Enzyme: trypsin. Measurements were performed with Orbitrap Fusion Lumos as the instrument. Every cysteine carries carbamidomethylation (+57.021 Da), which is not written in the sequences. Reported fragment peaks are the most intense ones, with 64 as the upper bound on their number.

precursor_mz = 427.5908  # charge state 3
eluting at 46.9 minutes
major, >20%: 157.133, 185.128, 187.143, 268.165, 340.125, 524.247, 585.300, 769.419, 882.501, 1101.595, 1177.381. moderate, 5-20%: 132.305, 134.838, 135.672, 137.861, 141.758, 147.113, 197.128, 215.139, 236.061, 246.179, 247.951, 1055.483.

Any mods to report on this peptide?
Modifications to report: none.

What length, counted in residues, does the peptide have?
Peptide length = 12 residues.

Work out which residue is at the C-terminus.
Lysine, i.e. K.

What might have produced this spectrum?
1. IALTIALSHDVK - near certain, 99%

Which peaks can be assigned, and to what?
m/z 769.419: y7
m/z 157.133: a2
m/z 585.300: y5
m/z 187.143: internal LT-CO
m/z 185.128: b2
m/z 882.501: y8
m/z 340.125: internal SHD
m/z 215.139: internal LT
m/z 147.113: y1
m/z 246.179: y2
m/z 197.128: internal LT-H2O

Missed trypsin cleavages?
None present.

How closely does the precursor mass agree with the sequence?
The calculated m/z comes out at 427.5906, for an error of +0.5 ppm.

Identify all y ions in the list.
y1, y2, y5, y7 and y8.